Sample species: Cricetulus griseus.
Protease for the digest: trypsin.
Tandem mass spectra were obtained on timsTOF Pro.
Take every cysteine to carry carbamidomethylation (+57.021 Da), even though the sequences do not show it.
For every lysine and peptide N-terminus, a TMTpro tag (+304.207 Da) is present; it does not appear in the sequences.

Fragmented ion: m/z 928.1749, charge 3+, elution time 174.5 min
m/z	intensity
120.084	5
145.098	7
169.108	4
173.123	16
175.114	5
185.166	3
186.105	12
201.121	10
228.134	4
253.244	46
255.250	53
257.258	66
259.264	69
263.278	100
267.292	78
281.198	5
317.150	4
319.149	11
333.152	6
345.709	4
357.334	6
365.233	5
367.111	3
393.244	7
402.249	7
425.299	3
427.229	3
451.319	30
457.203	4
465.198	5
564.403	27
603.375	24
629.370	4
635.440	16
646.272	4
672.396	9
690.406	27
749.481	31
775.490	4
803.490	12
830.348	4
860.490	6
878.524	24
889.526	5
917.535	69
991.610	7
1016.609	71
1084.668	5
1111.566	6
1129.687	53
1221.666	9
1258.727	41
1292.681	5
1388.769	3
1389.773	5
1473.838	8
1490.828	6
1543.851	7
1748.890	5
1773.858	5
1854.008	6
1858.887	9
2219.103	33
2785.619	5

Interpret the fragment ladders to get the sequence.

The precursor's neutral mass is 2781.503 Da, given m/z 928.1749 and charge 3+.

The y series goes from the C-terminus, and its starting value is water plus a proton (19.018):
y1 451.319: +432.301 = K(+304.21)
y2 564.403: +113.084 = L/I
y3 635.440: +71.037 = A
y4 749.481: +114.041 = N
y5 878.524: +129.043 = E
y6 991.610: +113.086 = L/I
y8 1221.666: +230.056 = maybe D + D
Mass difference, last y ion to MH+: 1560.84 = a gap, left open

Here is the b series, read from the N-terminus and starting from a proton (1.007):
b? 603.375: +602.368 = a gap, left open
b? 690.406: +87.031 = S
b? 803.490: +113.084 = L/I
b? 917.535: +114.045 = N
b? 1016.609: +99.074 = V
b? 1129.687: +113.078 = L/I
b? 1258.727: +129.040 = E
b? 1389.773: +131.046 = M
b? 1490.828: +101.055 = T

Across the two ladders, b 1490.828 to the complement of y 1221.666: 71.02 = A

Combined: <602.368>SLNVLEMTA<230.056>LENALK. These steps give only the mass of each gap. Read L as L or I.

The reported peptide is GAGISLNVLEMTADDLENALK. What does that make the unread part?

602.368 Da is (tmtpro)-GAGI, whose residues add up to 602.371.
230.056 Da is DD, whose residues add up to 230.054.
The whole peptide comes to 2781.508 Da, against 2781.503 measured.

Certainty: very strong, 99%
Fragment matches: b8 (1016.609), b7 (917.535), b9 (1129.687), b10 (1258.727), b19 (2219.103), y4 (749.481), y1 (451.319), y2 (564.403), b5 (690.406), b4 (603.375), y5 (878.524), y3 (635.440), b6 (803.490), internal IS (201.121), y8 (1221.666), b5-H2O (672.396), b13-H2O (1543.851), y6 (991.610), b12 (1490.828), y9 (1292.681), b11 (1389.773), y13-H2O (1748.890), internal LN (228.134)